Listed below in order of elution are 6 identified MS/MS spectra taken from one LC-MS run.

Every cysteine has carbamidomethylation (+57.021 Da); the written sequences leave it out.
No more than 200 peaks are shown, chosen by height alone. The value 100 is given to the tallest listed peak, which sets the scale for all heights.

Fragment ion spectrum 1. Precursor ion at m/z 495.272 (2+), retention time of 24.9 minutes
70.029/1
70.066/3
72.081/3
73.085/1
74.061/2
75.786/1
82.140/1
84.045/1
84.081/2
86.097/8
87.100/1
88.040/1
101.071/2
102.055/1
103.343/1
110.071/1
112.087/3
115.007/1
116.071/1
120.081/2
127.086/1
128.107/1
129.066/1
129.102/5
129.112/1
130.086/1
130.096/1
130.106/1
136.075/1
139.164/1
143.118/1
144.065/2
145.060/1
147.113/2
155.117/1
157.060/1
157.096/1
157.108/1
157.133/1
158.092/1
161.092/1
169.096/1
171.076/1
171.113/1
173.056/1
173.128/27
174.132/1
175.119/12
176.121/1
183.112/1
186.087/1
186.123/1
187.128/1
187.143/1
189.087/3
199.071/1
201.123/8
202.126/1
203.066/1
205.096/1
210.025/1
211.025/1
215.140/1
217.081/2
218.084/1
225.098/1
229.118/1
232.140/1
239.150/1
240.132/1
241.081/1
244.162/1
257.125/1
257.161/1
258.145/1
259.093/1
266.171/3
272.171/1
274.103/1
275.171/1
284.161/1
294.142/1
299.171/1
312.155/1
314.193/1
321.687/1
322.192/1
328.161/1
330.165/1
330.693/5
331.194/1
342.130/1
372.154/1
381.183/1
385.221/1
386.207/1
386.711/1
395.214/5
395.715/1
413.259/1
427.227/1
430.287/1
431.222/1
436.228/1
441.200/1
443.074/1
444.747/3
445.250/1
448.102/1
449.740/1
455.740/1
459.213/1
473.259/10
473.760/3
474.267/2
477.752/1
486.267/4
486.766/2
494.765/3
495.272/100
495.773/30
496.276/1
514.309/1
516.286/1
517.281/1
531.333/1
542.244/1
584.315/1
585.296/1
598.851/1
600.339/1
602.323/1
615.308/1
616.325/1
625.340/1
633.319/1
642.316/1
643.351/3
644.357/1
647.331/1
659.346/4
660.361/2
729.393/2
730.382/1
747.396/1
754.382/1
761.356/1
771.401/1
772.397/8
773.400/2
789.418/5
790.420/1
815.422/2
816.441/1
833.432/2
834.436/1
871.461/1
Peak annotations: 72.08: Imm-V; 73.09: Imm-V isotope; 74.06: a1; 84.05: Imm-E-H2O; 102.06: Imm-E; 112.09: Imm-R-NH3; 129.11: Imm-R; 157.11: y1-H2O; 158.09: y1-NH3; 173.13: a2; 174.13: a2 isotope; 175.12: y1; 176.12: y1 isotope; 183.11: b2-H2O; 201.12: b2; 202.13: b2 isotope; 229.12: int VE; 241.08: int EE-H2O; 259.09: int EE; 266.17: y4²⁺; 312.16: b3-H2O; 314.19: y2-NH3; 321.69: y5-H2O²⁺; 322.19: y5-H2O²⁺ isotope; 330.17: b3; 330.69: y5²⁺; 331.19: y5²⁺ isotope; 386.21: y6-H2O²⁺; 386.71: y6-H2O²⁺ isotope; 395.21: y6²⁺; 395.72: y6²⁺ isotope; 413.26: y3-NH3; 430.29: y3; 441.20: b4-H2O; 444.75: y7²⁺; 445.25: y7²⁺ isotope; 459.21: b4; 486.27: prec-H2O²⁺; 486.77: prec-H2O²⁺ isotope; 495.27: prec²⁺; 495.77: prec²⁺ isotope; 496.28: prec²⁺ 2nd isotope; 514.31: y4-NH3; 531.33: y4; 542.24: b5-H2O; 643.35: y5-NH3; 644.36: y5-NH3 isotope; 772.40: y6-NH3; 773.40: y6-NH3 isotope; 789.42: y6; 790.42: y6 isotope; 815.42: b7; 871.46: y7-NH3
Ranked matches:
- TVEETVRR (prob. 99%)
Cleavages seen: 6 of 7
Protein's organism: Mus musculus

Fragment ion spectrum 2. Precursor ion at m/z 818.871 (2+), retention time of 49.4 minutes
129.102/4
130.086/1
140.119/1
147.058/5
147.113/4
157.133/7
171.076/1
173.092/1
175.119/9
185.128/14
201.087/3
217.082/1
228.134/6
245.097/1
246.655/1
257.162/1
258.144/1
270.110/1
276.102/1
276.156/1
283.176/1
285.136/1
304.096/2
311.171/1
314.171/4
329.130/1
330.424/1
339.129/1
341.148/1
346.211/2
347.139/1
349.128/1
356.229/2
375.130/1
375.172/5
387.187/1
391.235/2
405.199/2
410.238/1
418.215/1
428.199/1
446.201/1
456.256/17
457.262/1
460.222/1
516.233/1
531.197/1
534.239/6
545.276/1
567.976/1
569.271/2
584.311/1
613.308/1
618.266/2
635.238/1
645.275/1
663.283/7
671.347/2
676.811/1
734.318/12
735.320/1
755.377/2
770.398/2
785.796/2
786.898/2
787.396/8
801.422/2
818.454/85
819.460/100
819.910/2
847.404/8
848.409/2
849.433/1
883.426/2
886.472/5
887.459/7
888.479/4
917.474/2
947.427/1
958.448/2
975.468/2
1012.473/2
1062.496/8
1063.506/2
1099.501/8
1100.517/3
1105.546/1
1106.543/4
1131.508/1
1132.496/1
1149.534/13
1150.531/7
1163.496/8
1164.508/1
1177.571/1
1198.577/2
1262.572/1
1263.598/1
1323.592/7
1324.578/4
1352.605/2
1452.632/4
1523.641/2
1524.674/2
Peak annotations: 175.12: y1; 228.13: b3; 311.17: b4-CH4SO; 375.17: b4; 410.24: b5-CH4SO; 456.26: y4; 457.26: y4 isotope; 584.31: y5; 671.35: y6; 883.43: y8-CH4SO; 947.43: y8; 1012.47: y9-CH4SO; 1099.50: y10-CH4SO; 1163.50: y10; 1164.51: y10 isotope; 1198.58: y11-CH4SO; 1262.57: y11
Ranked matches:
- GGLM[Oxidation]VSEM[Oxidation]ESQPPSR (prob. 99%)
Cleavages seen: 8 of 14
Protein's organism: Mus musculus

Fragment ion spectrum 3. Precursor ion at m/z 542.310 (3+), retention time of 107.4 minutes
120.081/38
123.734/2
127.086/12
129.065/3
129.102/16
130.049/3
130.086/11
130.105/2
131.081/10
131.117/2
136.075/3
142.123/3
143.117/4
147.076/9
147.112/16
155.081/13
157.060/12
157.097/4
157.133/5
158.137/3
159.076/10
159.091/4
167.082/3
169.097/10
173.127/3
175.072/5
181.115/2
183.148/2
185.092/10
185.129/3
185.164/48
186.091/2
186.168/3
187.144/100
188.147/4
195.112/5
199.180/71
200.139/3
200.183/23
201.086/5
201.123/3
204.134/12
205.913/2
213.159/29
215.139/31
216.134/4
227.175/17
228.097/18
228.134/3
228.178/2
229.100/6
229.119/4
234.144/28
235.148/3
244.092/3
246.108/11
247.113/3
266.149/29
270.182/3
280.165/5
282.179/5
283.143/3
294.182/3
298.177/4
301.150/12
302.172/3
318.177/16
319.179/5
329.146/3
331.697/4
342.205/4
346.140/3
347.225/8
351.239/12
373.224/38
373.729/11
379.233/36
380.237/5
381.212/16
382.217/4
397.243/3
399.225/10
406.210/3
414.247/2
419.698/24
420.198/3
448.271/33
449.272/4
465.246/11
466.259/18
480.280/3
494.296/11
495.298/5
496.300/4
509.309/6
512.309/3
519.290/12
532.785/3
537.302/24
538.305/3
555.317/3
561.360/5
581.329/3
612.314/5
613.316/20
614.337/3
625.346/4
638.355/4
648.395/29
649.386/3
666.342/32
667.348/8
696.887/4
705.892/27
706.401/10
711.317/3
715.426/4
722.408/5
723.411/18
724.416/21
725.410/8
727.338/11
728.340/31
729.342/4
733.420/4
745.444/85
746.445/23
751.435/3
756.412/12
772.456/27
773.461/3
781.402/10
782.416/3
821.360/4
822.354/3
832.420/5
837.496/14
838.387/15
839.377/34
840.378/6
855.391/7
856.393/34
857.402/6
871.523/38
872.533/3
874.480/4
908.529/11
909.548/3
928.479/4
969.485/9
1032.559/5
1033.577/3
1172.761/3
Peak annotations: 129.10: y1-H2O; 130.09: y1-NH3; 130.11: y1-H2O isotope; 147.11: y1; 187.14: a2; 188.15: a2 isotope; 215.14: b2; 216.13: y2-H2O; 234.14: y2; 235.15: y2 isotope; 266.15: int PPA; 280.17: int PSI-H2O; 282.18: int PAI; 294.18: b3-H2O; 298.18: int PSI; 302.17: int SIT; 347.23: y3; 373.22: y7²⁺; 373.73: y7²⁺ isotope; 379.23: int LPPA; 380.24: int LPPA isotope; 399.23: int PSIT; 448.27: y4; 449.27: y4 isotope; 480.28: b5; 512.31: int PSITL; 537.30: int PPAISA; 538.31: int PPAISA isotope; 561.36: y5; 648.40: y6; 696.89: y14-H2O²⁺; 705.89: y14²⁺; 733.42: b8-H2O; 745.44: y7; 746.45: y7 isotope; 751.44: b8; 874.48: y8; 1032.56: y10
Ranked matches:
- TLPPAISAEPSITLSK (prob. 99%)
Cleavages seen: 11 of 15
Protein's organism: Mus musculus
Likely interfering peptide: LLQDFFNGK, 2+, precursor 541.29. Ions: 204.13: y2; 227.18: b2; 318.18: y3; 465.25: y4; 612.31: y5; 727.34: y6; 855.39: y7

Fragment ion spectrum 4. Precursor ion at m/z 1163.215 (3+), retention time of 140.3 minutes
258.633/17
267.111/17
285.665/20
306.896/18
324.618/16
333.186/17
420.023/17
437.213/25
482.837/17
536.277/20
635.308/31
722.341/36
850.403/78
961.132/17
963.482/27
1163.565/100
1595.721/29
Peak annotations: 267.11: b2; 333.19: y3; 437.21: b4; 536.28: b5; 635.31: y7; 722.34: y8; 850.40: b8; 963.48: b9
Ranked matches:
- [Acetyl]-SHVAVENALGLDQQFAGLDLNSSDNQSGGSTASR (prob. 90%)
Cleavages seen: 8 of 33
Protein's organism: Mus musculus

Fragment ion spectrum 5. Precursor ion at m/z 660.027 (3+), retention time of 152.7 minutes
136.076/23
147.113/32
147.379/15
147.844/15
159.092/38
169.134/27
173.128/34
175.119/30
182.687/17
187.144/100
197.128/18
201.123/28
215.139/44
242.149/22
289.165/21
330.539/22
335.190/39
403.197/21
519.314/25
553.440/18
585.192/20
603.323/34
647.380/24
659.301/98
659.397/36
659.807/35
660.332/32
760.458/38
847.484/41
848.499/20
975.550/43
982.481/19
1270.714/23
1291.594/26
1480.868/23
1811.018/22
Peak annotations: 136.08: Imm-Y; 147.11: y1; 159.09: y3-H2O²⁺; 173.13: int SL-CO; 187.14: a2; 197.13: b2-H2O; 201.12: int SL; 215.14: b2; 242.15: int LQ; 335.19: y3; 519.31: y5; 647.38: y6; 760.46: y7; 847.48: y8; 975.55: y9; 1270.71: y12
Ranked matches:
- TLAYCVPVVQSLQALTSK (prob. 99%)
Cleavages seen: 9 of 17
Protein's organism: Mus musculus

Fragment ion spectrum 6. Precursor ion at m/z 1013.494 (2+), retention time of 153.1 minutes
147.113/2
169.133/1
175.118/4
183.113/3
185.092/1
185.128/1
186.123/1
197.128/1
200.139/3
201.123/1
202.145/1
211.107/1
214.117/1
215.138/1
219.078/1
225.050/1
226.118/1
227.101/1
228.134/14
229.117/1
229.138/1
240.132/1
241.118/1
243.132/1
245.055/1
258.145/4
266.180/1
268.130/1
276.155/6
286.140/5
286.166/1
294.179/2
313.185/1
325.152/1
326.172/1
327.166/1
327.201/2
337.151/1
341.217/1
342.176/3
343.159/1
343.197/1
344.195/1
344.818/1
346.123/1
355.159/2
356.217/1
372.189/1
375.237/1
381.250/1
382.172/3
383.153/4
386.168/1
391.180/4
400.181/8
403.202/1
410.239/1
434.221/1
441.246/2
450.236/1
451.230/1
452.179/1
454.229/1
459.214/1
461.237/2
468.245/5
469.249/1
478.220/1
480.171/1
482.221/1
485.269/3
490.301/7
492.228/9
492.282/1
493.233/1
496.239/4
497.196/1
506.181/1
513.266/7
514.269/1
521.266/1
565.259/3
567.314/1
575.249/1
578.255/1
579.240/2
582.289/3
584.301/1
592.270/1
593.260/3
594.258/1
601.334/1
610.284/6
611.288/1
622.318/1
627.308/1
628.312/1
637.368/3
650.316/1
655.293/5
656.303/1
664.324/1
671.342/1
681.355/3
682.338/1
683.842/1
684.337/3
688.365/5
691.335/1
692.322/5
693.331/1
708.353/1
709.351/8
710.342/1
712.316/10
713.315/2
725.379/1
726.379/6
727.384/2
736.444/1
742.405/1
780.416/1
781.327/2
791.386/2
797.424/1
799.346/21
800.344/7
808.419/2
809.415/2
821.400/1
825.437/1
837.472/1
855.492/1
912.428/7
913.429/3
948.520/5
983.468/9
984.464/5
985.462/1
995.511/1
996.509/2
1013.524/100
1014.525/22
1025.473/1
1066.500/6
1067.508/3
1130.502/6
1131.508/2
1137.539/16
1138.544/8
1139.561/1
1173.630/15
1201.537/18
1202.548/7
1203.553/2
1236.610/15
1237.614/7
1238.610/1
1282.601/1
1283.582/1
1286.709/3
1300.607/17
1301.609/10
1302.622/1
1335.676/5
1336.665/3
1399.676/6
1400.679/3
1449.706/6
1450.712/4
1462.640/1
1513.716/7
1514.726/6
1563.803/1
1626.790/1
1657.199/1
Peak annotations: 147.11: y1; 183.11: int LS-H2O; 185.13: int AL; 186.12: int NV-CO; 200.14: int LN-CO; 201.12: int LS; 214.12: int NV; 219.08: int AM[Oxidation]; 228.13: int LN; 229.12: int DL; 229.14: int LN isotope; 258.15: a3; 268.13: b3-H2O; 276.16: y2; 286.14: b3; 313.19: int NVV; 327.20: int LNV; 341.22: int LNL; 342.18: int NLN; 343.16: int DLN; 346.12: int TDE; 372.19: a4; 382.17: b4-H2O; 383.15: b4-NH3; 391.18: y3; 400.18: b4; 403.20: int AM[Oxidation]AL; 441.25: int NLNV; 485.27: a5; 492.23: y4; 493.23: y4 isotope; 496.24: b5-NH3; 513.27: b5; 514.27: b5 isotope; 592.27: y11-H2O²⁺; 610.28: b6-NH3; 611.29: b6-NH3 isotope; 627.31: b6; 655.29: y5; 691.34: y13-H2O²⁺; 709.35: b7-NH3; 712.32: y6; 713.32: y6 isotope; 726.38: b7; 727.38: b7 isotope; 781.33: y7-H2O; 799.35: y7; 800.34: y7 isotope; 808.42: b8-NH3; 825.44: b8; 912.43: y8; 913.43: y8 isotope; 983.47: y9; 984.46: y9 isotope; 985.46: y9 2nd isotope; 1066.50: y10-CH4SO; 1067.51: y10-CH4SO isotope; 1130.50: y10; 1131.51: y10 isotope; 1137.54: y11-CH4SO; 1138.54: y11-CH4SO isotope; 1201.54: y11; 1202.55: y11 isotope; 1203.55: y11 2nd isotope; 1236.61: y12-CH4SO; 1237.61: y12-CH4SO isotope; 1238.61: y12-CH4SO 2nd isotope; 1282.60: y12-H2O; 1283.58: y12-NH3; 1300.61: y12; 1301.61: y12 isotope; 1302.62: y12 2nd isotope; 1335.68: y13-CH4SO; 1399.68: y13; 1400.68: y13 isotope; 1513.72: y14; 1514.73: y14 isotope; 1626.79: y15
Ranked matches:
- GDLNLNVVAM[Oxidation]ALSGYTDEK (prob. 99%)
Cleavages seen: 16 of 18
Protein's organism: Mus musculus

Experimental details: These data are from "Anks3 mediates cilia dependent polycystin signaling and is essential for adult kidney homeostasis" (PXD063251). Taxonomy: Mus musculus. The study asks how Anks3 mediates cilia-dependent polycystin signaling in the kidney. Anks3 was immunoprecipitated from primary kidney cell cultures of an inducible Pkd1 conditional mouse line, with (Pkd1 knockout) or without (wild type) in vitro doxycycline induction, three mice each. The Anks3 interactors and phosphorylation changes were compared by label-free proteomics. Anti-Anks3 immunoprecipitation with Protein G magnetic beads; SDS-PAGE, 75 kDa band excised, in-gel reduction, alkylation and trypsin digestion; nanoACQUITY C18 nanoLC, Orbitrap HCD MS/MS, label-free quantitation, triplicate injections. For digestion, trypsin was used. The experiment used Q Exactive Plus as its mass spectrometer.